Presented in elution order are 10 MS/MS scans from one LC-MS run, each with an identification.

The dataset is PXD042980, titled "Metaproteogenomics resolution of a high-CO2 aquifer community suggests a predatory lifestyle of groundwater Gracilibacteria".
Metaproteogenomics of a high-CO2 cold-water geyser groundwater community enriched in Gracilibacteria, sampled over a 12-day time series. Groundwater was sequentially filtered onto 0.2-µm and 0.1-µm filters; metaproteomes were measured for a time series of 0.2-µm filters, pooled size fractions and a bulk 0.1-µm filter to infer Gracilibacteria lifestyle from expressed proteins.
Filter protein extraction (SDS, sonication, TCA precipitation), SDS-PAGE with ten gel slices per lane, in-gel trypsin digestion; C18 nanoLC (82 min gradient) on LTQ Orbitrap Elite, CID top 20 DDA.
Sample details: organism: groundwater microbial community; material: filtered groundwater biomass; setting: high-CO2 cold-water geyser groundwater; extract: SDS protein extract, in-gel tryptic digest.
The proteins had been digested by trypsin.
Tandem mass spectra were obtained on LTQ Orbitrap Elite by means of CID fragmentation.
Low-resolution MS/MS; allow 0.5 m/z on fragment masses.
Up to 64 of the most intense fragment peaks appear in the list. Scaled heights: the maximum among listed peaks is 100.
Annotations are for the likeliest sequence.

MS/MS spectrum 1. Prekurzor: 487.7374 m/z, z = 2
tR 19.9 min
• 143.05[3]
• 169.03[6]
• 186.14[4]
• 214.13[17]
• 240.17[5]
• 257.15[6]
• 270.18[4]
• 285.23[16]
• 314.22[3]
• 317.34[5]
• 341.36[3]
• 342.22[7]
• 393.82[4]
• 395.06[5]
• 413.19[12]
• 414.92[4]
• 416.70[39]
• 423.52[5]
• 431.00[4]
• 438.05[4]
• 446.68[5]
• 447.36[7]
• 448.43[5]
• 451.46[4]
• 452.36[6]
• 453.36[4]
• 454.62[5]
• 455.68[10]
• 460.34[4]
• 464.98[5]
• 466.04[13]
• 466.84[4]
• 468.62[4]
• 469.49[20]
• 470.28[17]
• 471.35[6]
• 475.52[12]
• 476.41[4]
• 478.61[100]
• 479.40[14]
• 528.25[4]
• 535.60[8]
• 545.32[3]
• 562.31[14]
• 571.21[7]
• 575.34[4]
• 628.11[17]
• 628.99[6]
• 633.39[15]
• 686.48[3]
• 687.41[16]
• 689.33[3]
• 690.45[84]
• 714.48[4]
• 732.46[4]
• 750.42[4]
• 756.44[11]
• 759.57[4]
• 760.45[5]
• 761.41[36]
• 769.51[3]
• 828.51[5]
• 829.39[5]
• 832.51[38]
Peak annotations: y3 (447.36) | y4 (562.31) | y5 (633.39) | y6 (690.45) | y7 (761.41) | y8 (832.51) | y8²⁺ (416.70) | b2 (143.05) | b3 (214.13) | b4 (285.23) | b5 (342.22) | b6 (413.19) | b7 (528.25) | b8 (714.48) | b9 (828.51) | y4-NH3 (545.32) | a3 (186.14) | a4 (257.15) | a5 (314.22) | parent-H2O²⁺ (478.61)
First choice: AAAAGADWNK
How sure: very high, 99%
Measured neutral mass: 973.460 Da

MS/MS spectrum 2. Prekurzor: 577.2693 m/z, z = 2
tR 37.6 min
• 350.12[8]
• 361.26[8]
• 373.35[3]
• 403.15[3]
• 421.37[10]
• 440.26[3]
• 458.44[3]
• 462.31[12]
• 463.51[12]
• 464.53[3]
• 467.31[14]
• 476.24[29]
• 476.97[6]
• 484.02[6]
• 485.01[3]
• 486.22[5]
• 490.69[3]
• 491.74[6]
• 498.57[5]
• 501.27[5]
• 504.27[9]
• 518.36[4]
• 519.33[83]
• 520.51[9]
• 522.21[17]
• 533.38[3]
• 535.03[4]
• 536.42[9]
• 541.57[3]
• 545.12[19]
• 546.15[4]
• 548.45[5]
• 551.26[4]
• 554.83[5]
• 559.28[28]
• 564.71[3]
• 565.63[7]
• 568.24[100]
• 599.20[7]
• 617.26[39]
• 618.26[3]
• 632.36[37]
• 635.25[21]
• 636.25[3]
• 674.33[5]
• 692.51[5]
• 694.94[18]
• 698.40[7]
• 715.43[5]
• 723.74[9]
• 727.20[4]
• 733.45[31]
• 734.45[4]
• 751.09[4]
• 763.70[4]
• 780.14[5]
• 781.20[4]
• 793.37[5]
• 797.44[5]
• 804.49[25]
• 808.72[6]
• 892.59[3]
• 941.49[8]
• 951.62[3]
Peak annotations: y2 (361.26) | y3 (462.31) | y4 (519.33) | y5 (632.36) | y6 (733.45) | y7 (804.49) | y8²⁺ (476.24) | b3 (350.12) | b4 (421.37) | b5 (522.21) | b6 (635.25) | b8 (793.37) | y4-H2O (501.27) | y6-H2O (715.43) | y8-H2O²⁺ (467.31) | b4-H2O (403.15) | b5-H2O (504.27) | b6-H2O (617.26) | b7-H2O (674.33) | parent-H2O²⁺ (568.24) | y4 M+1 (520.51) | b6-H2O M+1 (618.26) | b6 M+1 (636.25) | y6 M+1 (734.45)
First choice: SDM(ox)ATIGTWR
How sure: very high, 99%
Measured neutral mass: 1152.524 Da

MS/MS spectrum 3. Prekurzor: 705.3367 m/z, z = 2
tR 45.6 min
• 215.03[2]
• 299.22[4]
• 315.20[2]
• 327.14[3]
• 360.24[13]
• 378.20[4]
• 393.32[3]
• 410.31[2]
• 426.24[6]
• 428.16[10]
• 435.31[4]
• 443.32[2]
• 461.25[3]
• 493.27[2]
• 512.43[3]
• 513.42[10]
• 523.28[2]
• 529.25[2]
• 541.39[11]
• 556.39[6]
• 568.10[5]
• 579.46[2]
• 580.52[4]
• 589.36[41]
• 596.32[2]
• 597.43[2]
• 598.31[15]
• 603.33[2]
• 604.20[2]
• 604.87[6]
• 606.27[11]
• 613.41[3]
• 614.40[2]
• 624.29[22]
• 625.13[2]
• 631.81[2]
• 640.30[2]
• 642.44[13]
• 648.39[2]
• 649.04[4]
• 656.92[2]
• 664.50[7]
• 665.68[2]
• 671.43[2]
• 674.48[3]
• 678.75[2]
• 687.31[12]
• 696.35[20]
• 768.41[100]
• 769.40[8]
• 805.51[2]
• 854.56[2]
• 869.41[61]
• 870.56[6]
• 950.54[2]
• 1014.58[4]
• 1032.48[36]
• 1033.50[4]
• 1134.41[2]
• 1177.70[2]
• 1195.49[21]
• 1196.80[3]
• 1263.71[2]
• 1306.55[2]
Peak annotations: y3 (393.32) | y4 (556.39) | y6 (768.41) | y7 (869.41) | y7²⁺ (435.31) | y8 (1032.48) | y9 (1195.49) | y9²⁺ (598.31) | y10²⁺ (649.04) | b3 (378.20) | b4 (541.39) | b5 (642.44) | b10 (1263.71) | y8-H2O (1014.58) | y9-H2O²⁺ (589.36) | b3-H2O (360.24) | b4-H2O (523.28) | b5-H2O (624.29) | a4 (513.42) | parent-H2O²⁺ (696.35) | b5-H2O M+1 (625.13) | y6 M+1 (769.40) | y7 M+1 (870.56) | y8 M+1 (1033.50)
First choice: LTYYTPDYM(ox)VK
How sure: very high, 99%
Measured neutral mass: 1408.659 Da

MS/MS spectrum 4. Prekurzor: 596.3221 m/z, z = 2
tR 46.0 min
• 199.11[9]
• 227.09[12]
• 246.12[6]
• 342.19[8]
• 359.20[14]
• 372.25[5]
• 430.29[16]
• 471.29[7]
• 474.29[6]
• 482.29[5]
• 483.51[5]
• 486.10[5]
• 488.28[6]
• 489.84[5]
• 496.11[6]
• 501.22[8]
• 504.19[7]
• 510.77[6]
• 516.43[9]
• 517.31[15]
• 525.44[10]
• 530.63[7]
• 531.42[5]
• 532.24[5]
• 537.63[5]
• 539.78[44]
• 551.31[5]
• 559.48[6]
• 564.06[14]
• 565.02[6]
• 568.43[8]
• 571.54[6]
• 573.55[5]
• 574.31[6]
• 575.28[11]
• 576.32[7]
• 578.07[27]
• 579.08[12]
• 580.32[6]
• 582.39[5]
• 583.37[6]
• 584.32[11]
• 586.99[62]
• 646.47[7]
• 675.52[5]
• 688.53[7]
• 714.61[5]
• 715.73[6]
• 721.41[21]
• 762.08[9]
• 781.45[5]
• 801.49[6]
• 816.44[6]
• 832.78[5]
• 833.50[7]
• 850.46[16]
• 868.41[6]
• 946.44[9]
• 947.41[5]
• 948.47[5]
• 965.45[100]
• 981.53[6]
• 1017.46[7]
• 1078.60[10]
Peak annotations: y2 (246.12) | y3 (359.20) | y4 (430.29) | y6 (721.41) | y7 (850.46) | y8 (965.45) | y9 (1078.60) | y9²⁺ (539.78) | b2 (227.09) | b4 (471.29) | b8 (946.44) | b9 (1017.46) | y5-H2O (575.28) | y8-NH3 (948.47) | b7-NH3 (816.44) | a2 (199.11) | parent-H2O²⁺ (586.99)
First choice: IIDEQYALAR
How sure: very high, 99%
Measured neutral mass: 1190.630 Da

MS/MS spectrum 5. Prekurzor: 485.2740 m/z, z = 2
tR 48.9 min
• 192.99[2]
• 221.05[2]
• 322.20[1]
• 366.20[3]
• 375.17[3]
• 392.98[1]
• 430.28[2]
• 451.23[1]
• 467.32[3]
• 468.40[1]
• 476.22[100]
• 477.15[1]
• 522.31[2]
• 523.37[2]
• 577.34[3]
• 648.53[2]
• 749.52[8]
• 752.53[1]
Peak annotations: y5 (577.34) | y6 (648.53) | y7 (749.52) | y7-H2O²⁺ (366.20) | b5-H2O (522.31) | parent-H2O²⁺ (476.22)
First choice: GYTAFVLAK
How sure: very high, 99%
Measured neutral mass: 968.533 Da

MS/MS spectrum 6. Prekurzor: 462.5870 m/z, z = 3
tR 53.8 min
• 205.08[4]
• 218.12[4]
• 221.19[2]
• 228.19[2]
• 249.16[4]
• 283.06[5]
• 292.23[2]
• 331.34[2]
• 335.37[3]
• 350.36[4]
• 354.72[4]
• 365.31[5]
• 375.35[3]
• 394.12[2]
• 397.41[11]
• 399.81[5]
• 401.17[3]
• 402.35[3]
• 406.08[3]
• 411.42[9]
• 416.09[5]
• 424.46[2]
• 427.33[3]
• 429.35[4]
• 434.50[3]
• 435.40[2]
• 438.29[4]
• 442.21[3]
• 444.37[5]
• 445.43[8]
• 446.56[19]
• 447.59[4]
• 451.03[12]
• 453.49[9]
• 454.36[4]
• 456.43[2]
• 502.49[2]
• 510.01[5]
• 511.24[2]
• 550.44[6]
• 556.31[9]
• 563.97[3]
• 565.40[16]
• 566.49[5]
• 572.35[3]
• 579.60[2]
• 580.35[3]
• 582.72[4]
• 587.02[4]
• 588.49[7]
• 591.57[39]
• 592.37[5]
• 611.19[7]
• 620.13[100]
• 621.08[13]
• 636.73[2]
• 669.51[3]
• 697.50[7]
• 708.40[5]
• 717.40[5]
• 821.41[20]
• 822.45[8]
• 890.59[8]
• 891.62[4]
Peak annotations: y2 (218.12) | y3 (365.31) | y5 (565.40) | y7²⁺ (397.41) | y8 (890.59) | y10²⁺ (591.57) | y11²⁺ (620.13) | b2 (205.08) | b6 (708.40) | b7 (821.41) | b7²⁺ (411.42) | y5 M+1 (566.49) | b7 M+1 (822.45) | y8 M+1 (891.62)
First choice: FGYKPDLVTFAK
How sure: very high, 99%
Measured neutral mass: 1384.739 Da

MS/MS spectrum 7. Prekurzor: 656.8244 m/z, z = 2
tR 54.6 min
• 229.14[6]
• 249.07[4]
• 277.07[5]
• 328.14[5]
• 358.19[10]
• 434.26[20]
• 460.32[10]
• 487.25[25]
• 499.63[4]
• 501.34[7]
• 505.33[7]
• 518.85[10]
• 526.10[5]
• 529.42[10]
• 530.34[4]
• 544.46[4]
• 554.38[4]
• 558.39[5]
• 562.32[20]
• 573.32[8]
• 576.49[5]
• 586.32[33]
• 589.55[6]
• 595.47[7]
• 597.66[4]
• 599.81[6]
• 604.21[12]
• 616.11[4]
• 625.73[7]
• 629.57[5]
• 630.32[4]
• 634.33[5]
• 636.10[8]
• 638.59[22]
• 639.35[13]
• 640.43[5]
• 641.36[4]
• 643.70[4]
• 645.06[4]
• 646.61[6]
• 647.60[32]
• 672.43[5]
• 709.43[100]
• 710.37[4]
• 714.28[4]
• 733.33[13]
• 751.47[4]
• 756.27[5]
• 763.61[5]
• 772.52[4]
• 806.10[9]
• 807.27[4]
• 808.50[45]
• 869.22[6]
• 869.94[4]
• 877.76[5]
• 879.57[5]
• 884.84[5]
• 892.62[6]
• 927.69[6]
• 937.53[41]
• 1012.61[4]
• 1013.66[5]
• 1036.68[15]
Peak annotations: y4 (434.26) | y5 (562.32) | y6 (709.43) | y7 (808.50) | y8 (937.53) | y9 (1036.68) | y9²⁺ (518.85) | b4 (505.33) | b6 (751.47) | b7 (879.57) | y8-H2O²⁺ (460.32) | b3-H2O (358.19) | b4-H2O (487.25) | b5-H2O (586.32) | b6-H2O (733.33) | parent-H2O²⁺ (647.60) | y6 M+1 (710.37)
First choice: EFVEVFQSEAK
How sure: very high, 99%
Measured neutral mass: 1311.634 Da

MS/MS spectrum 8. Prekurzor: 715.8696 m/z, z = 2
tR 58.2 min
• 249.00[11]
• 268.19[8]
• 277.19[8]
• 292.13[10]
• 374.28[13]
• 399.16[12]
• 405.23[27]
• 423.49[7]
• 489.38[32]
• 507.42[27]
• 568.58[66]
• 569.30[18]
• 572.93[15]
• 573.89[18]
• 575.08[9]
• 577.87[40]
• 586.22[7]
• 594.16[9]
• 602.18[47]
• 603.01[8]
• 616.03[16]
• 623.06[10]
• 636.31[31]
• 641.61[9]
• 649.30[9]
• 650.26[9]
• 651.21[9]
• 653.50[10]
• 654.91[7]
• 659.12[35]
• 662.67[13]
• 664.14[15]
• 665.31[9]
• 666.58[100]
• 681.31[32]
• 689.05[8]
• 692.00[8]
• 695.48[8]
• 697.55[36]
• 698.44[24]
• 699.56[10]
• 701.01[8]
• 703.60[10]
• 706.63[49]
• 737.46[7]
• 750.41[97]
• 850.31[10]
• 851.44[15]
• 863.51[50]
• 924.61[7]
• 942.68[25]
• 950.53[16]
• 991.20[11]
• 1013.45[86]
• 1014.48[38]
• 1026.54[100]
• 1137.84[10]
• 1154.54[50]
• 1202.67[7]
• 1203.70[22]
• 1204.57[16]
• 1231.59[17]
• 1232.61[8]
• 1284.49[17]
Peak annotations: y3 (374.28) | y4 (489.38) | y5 (636.31) | y6 (750.41) | y7 (863.51) | y8 (1026.54) | y9 (1154.54) | y9²⁺ (577.87) | b2 (277.19) | b3 (405.23) | b5 (681.31) | b7 (942.68) | b10 (1284.49) | y7-H2O²⁺ (423.49) | b7-H2O (924.61) | a2 (249.00) | parent-H2O²⁺ (706.63)
First choice: IYQYLNFDQVK
How sure: very high, 99%
Measured neutral mass: 1429.725 Da

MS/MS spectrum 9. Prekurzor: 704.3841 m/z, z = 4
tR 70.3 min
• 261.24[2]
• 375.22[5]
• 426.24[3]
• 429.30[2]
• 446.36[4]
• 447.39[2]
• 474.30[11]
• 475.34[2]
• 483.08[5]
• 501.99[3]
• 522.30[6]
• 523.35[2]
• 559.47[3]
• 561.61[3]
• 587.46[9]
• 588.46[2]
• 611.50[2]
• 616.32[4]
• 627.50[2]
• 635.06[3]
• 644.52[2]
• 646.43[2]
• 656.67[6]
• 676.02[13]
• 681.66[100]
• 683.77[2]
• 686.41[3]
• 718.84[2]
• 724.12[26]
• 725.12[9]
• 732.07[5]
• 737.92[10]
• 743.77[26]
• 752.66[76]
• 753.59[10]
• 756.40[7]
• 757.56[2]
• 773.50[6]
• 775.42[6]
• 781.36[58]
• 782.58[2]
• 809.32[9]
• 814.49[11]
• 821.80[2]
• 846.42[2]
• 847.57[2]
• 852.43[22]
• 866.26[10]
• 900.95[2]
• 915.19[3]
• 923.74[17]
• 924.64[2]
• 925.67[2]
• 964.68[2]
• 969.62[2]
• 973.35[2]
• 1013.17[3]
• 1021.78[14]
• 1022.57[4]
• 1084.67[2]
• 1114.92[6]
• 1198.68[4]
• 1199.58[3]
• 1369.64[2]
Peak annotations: y4 (522.30) | y12²⁺ (724.12) | y13²⁺ (752.66) | y14²⁺ (809.32) | y15²⁺ (866.26) | y16²⁺ (923.74) | y18²⁺ (1021.78) | y18³⁺ (681.66) | y21³⁺ (781.36) | y22³⁺ (814.49) | b2 (261.24) | b3 (375.22) | b4 (474.30) | b5 (587.46) | b7 (773.50) | b9 (969.62) | b10 (1084.67) | b11 (1198.68) | b16²⁺ (847.57) | b7-NH3 (756.40) | y20³⁺ or y13-H2O²⁺ (743.77) | y23³⁺ or b8-H2O (852.43) | b4 M+1 (475.34) | y4 M+1 (523.35) | b5 M+1 (588.46) | b7-NH3 M+1 (757.56) | b11 M+1 (1199.58)
First choice: IFNVLGEPVDNLGPVETEQKLPIHR
How sure: very high, 99%
Measured neutral mass: 2813.507 Da

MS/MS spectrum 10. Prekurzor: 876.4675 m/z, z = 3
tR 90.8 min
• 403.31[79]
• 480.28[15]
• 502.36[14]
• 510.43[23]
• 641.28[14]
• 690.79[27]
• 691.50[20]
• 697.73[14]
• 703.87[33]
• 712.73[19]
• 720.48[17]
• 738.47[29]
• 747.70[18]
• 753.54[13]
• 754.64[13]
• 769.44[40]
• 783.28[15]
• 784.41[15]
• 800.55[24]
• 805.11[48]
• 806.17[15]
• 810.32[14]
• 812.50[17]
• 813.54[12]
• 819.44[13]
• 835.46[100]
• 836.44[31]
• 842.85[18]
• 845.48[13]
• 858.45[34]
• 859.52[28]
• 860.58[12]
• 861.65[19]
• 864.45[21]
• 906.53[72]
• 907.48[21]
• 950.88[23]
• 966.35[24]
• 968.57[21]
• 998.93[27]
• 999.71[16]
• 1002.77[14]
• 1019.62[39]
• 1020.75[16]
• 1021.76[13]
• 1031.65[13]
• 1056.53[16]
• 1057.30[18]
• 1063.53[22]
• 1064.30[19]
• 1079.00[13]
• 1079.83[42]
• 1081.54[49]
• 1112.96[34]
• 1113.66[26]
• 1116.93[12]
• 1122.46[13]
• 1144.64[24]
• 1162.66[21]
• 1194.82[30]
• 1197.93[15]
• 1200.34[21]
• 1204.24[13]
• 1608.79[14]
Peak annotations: y3 (403.31) | y4 (502.36) | y6 (720.48) | y7 (835.46) | y8 (906.53) | y9 (1019.62) | y9²⁺ (510.43) | b9 (968.57) | b10 (1081.54) | b11 (1194.82) | b14²⁺ (769.44) | b15²⁺ (805.11) | b16²⁺ (861.65) | b21²⁺ (1112.96) | b22²⁺ (1162.66) | b13-H2O²⁺ (703.87) | y7 M+1 (836.44) | y8 M+1 (907.48) | y9 M+1 (1020.75)
First choice: VDPISDIEVILTELALADM(ox)AVVER
How sure: high, 90%
Measured neutral mass: 2626.381 Da